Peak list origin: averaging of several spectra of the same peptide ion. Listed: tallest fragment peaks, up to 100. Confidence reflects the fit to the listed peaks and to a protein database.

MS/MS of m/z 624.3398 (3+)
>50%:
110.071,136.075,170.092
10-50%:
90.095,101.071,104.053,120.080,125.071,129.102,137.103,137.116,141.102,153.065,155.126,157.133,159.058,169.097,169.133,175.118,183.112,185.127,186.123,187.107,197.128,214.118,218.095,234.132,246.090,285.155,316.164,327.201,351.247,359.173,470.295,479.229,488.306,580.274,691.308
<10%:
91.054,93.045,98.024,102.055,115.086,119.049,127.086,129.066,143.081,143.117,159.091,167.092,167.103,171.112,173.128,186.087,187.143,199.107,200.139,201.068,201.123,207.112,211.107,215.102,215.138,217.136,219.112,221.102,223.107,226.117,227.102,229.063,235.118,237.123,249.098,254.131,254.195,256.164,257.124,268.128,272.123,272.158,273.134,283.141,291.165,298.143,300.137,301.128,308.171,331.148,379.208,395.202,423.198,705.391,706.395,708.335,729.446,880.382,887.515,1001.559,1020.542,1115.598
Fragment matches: 155.126 y1 +K[Label:13C(6)15N(2)]; 254.195 y2 +V; 351.247 y3 +P; 488.306 y4 +H; 729.446 y6 +LQ; 887.515 y8 +GT; 1001.559 y9 +N; 1115.598 y10 +N; 246.090 b2 +NM; 359.173 b3 +I; 137.116 y1-H2O; 470.295 y4-H2O; 229.063 b2-NH3; 218.095 a2; 272.158 internal GTL; 285.155 internal NVA; 327.201 internal INV; 379.208 internal LQH; 101.071 immonium Q; 104.053 immonium M; 110.071 immonium H
Best candidate: NMINVALNNGTLQHPVK[Label:13C(6)15N(2)]
Confidence: 0.99
Mods: a heavy SILAC label on K17
Bonds covered: 10 of 16
Protein's organism: Escherichia coli
Residues the ladder does not order: N1-M2, N4-L7, G10-T11, L12-Q13

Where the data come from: This sample is of Escherichia coli origin. Note that fragmentation was by HCD.